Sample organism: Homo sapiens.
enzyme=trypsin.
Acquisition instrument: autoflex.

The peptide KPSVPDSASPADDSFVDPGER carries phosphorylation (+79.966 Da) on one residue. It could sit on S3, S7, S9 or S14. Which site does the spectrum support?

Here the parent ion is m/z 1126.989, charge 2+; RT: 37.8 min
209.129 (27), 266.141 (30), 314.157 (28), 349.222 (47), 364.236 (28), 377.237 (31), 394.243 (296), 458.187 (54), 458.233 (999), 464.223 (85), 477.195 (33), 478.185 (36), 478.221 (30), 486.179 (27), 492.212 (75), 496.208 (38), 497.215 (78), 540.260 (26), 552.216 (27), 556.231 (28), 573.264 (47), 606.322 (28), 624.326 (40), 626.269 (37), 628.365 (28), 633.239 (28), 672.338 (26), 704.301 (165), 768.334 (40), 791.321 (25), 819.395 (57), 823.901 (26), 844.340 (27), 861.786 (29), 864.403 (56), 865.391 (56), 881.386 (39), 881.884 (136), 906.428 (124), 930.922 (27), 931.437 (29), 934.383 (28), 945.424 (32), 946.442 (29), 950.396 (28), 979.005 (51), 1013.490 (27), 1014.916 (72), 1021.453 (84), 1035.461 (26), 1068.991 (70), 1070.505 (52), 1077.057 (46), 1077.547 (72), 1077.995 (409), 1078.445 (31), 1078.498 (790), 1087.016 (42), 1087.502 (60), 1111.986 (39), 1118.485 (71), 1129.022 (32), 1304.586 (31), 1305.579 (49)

The assignment to S3 agrees with b4 at 492.212, b6 at 704.301 and y17^2+ at 881.386, while the assignment to S7 does not. A modification at S3 accounts for b4 at 492.212, b6 at 704.301 and y17^2+ at 881.386, whereas one at S9 does not. The observation of b6 at 704.301, y8 at 906.428 and y9 at 1021.453 is consistent with S3 and inconsistent with S14. Modified at S3: KPS(+79.97)VPDSASPADDSFVDPGER.

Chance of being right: 0.90
Marked peaks: b2-NH3 209.129 | b4-H3PO4 394.243 | PDSAS internal 458.187 | y4 458.233 | a4 464.223 | PADDS internal 486.179 | b4 492.212 | y5-NH3 556.231 | y5 573.264 | b6-H3PO4 606.322 | y6 672.338 | b6 704.301 | b7 791.321 | y7 819.395 | y17^2+ 881.386 | y8 906.428 | y18^2+ 930.922 | y9 1021.453 | prec-H3PO4^2+ 1077.995 | prec-H3PO4^2+ M+1 1078.498 | prec-NH3^2+ 1118.485 | y12 1304.586 | y12 M+1 1305.579